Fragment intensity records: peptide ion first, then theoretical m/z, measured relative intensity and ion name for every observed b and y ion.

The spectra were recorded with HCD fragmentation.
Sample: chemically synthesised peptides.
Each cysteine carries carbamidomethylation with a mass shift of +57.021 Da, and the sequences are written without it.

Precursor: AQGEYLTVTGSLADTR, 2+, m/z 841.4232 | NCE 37
175.119 (10) [y1] 200.103 (22) [b2] 257.124 (13) [b3] 276.167 (100) [y2] 386.167 (6) [b4] 391.194 (4) [y3]
462.231 (4) [y4] 549.230 (1) [b5] 567.312 (1) [y11++] 575.315 (3) [y5] 662.347 (4) [y6] 719.368 (17) [y7]
763.362 (1) [b7] 820.416 (34) [y8] 919.484 (21) [y9] 1020.532 (37) [y10] 1133.616 (18) [y11] 1296.679 (12) [y12]
1425.722 (1) [y13] 1482.743 (9) [y14]

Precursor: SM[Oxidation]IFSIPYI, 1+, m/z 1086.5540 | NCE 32
235.075 (100) [b2] 295.165 (10) [y2] 348.159 (77) [b3] 392.218 (24) [y3] 495.227 (11) [b4] 582.259 (8) [b5]

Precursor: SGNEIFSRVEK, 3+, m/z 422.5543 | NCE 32
145.061 (32) [b2] 147.113 (16) [y1] 259.104 (5) [b3] 266.166 (1) [y4++] 276.155 (4) [y2] 309.682 (8) [y5++]
375.224 (3) [y3] 383.216 (40) [y6++] 388.146 (5) [b4] 439.758 (17) [y7++] 504.280 (11) [y8++] 531.325 (5) [y4]
560.275 (1) [b10++] 561.301 (6) [y9++] 589.812 (10) [y10++] 618.357 (39) [y5] 765.425 (100) [y6] 878.509 (23) [y7]
1007.552 (4) [y8]

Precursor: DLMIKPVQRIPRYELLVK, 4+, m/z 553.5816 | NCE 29
147.113 (40) [y1] 229.118 (38) [b2] 246.181 (8) [y2] 360.159 (8) [b3] 537.663 (8) [y13+++] 580.361 (36) [y14+++]
618.056 (63) [y15+++] 656.048 (32) [b16+++] 661.736 (100) [y16+++] 689.071 (18) [b17+++] 805.991 (7) [y13++] 870.038 (9) [y14++]
983.569 (8) [b16++]

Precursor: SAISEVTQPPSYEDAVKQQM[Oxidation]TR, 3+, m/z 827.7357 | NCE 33
159.076 (5) [b2] 175.119 (2) [y1] 212.105 (1) [y3++] 272.160 (10) [b3] 276.167 (1) [y2] 359.193 (5) [b4]
423.202 (1) [y3] 488.235 (5) [b5] 546.777 (1) [y9++] 551.261 (2) [y4] 587.304 (3) [b6] 611.298 (1) [y10++]
679.319 (4) [y5] 688.351 (2) [b7] 692.830 (1) [y11++] 736.346 (2) [y12++] 784.872 (13) [y13++] 807.414 (6) [y6]
816.410 (1) [b8] 833.399 (100) [y14++] 906.483 (2) [y7] 947.952 (3) [y16++] 977.520 (4) [y8] 997.486 (2) [y17++]
1092.547 (2) [y9] 1221.589 (2) [y10] 1384.653 (1) [y11] 1471.685 (1) [y12] 1568.737 (3) [y13] 1665.790 (4) [y14]

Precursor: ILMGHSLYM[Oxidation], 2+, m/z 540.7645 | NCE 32
166.053 (100) [y1] 227.175 (52) [b2] 320.168 (3) [b6++] 329.117 (48) [y2] 427.680 (2) [y7++] 442.201 (4) [y3]
484.222 (3) [y8++] 529.233 (10) [y4] 552.296 (8) [b5] 639.328 (35) [b6] 666.292 (19) [y5] 723.313 (30) [y6]
752.412 (19) [b7] 854.354 (92) [y7] 915.476 (12) [b8] 967.438 (38) [y8]

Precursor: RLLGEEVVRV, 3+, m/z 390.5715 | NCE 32
118.086 (7) [y1] 236.666 (3) [y4++] 270.192 (36) [b2] 274.187 (51) [y2] 373.256 (100) [y3] 383.277 (30) [b3]
440.298 (63) [b4] 472.324 (57) [y4] 569.341 (59) [b5] 601.367 (35) [y5] 698.383 (38) [b6] 787.431 (3) [y7]
797.452 (3) [b7]

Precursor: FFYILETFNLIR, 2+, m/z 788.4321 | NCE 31
175.119 (17) [y1] 288.203 (7) [y2] 295.144 (89) [b2] 401.287 (4) [y3] 458.207 (44) [b3] 503.290 (1) [y8++]
515.330 (8) [y4] 571.292 (7) [b4] 662.398 (16) [y5] 684.376 (1) [b5] 763.446 (41) [y6] 892.489 (73) [y7]
914.466 (1) [b7] 1005.573 (100) [y8] 1118.657 (40) [y9] 1281.720 (33) [y10] 1428.789 (1) [y11]

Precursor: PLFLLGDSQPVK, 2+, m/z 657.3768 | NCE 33
147.113 (16) [y1] 211.144 (100) [b2] 246.181 (3) [y2] 343.234 (59) [y3] 358.213 (84) [b3] 471.293 (37) [y4]
471.297 (37) [b4] 558.325 (27) [y5] 584.381 (8) [b5] 673.352 (8) [y6] 730.373 (78) [y7] 756.429 (3) [b7]
843.457 (73) [y8] 843.461 (73) [b8] 956.541 (42) [y9] 971.520 (5) [b9] 1103.609 (61) [y10] 1216.694 (13) [y11]